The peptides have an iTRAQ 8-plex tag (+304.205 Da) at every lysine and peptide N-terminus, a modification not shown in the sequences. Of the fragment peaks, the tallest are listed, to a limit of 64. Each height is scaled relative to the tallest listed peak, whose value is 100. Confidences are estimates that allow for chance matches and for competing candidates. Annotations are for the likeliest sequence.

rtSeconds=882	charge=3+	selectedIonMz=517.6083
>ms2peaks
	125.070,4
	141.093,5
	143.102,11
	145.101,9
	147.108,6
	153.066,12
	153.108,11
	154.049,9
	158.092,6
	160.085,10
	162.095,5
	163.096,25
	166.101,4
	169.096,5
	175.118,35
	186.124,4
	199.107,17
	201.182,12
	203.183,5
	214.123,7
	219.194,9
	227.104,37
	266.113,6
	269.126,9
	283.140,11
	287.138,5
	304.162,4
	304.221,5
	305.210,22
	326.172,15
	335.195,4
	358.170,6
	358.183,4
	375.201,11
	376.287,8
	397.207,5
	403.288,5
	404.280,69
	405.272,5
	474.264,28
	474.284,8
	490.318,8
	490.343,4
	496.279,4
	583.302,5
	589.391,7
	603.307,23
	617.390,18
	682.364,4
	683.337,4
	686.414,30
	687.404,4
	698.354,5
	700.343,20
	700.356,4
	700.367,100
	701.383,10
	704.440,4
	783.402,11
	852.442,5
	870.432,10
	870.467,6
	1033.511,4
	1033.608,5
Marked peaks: 175.118 (y1 +R); 304.162 (y2 +E); 375.201 (y3 +A); 474.264 (y4 +V); 603.307 (y5 +E); 700.367 (y6 +P); 1033.511 (y9 +VSM(ox)); 404.280 (b1 +V); 617.390 (b3 +NV); 158.092 (y1-NH3); 287.138 (y2-NH3); 358.170 (y3-NH3); 682.364 (y6-H2O); 683.337 (y6-NH3); 783.402 (y7-CH4SO); 870.432 (y8-CH4SO); 686.414 (b4-H2O); 687.404 (b4-NH3); 376.287 (a1); 589.391 (a3); 496.279 (p-CH4SO^3); 199.107 (int PE-CO); 227.104 (int PE); 326.172 (int PEV); 397.207 (int PEVA); 305.210 (whole tag)
Candidate peptides:
- VNVSM(ox)PEVAER: firm
Mods: oxidation on M5; Formula: C58[13C]7H111N18[15N]O22S; Calculated mass: 1549.8077 Da; Mass error: -3.0 ppm; Backbone bonds with an ion: 9 of 10; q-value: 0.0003; Source protein: Phosphoenolpyruvate synthase (TEU_06000, A0A097QTV2); Taxon: Thermococcus eurythermalis

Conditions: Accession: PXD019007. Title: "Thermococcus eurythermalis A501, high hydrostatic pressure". Species of origin: Thermococcus eurythermalis. Sample conditions: strain: A501; material: cells; medium: Thermococcales rich medium; genome: CP008887-CP008888. Proteins were proteolysed with trypsin. Note that the instrument was TripleTOF 5600.